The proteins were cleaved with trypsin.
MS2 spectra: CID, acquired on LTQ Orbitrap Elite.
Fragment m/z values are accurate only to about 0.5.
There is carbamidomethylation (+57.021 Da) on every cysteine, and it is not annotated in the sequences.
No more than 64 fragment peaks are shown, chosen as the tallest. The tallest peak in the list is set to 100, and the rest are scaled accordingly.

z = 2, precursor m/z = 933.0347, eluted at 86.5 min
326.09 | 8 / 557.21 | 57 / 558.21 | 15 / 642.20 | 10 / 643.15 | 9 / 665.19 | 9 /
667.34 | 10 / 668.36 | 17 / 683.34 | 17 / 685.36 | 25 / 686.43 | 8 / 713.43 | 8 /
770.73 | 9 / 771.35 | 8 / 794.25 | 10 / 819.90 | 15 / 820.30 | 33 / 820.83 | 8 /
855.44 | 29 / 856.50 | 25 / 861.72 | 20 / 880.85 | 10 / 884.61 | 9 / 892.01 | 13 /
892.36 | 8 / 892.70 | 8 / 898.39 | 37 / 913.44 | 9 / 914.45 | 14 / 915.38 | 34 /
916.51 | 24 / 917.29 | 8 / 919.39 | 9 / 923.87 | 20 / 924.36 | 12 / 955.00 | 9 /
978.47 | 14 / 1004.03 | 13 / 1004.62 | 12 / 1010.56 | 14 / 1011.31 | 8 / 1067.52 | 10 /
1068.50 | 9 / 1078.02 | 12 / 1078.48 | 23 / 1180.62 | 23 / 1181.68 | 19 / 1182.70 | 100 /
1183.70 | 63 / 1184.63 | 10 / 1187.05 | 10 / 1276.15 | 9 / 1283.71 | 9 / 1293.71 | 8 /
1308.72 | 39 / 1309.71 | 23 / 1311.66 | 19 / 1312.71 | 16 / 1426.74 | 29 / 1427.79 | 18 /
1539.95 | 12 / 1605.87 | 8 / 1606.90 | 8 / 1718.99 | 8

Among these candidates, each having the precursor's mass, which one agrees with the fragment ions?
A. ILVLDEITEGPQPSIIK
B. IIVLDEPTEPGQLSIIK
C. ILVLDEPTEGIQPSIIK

C fits best. Totals of matched b and y ions: 15 for A, 13 for B and 18 for C.

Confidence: high, 99%
Labelled peaks: b3 at 326.09, y5 at 557.21, y5+i at 558.21, y6-18 at 667.34, y6-17 at 668.36, b6 at 683.34, y6 at 685.36, y6+i at 686.43, y15^2 at 820.30, y8 at 855.44, parent-18^2 at 923.87, b9 at 1010.56, b10 at 1067.52, b11 at 1180.62, b11+i at 1181.68, y11 at 1182.70, y11+i at 1183.70, b12 at 1308.72, b12+i at 1309.71, y12 at 1311.66, y12+i at 1312.71, y13 at 1426.74, y13+i at 1427.79, b15 at 1605.87, b15+i at 1606.90, b16 at 1718.99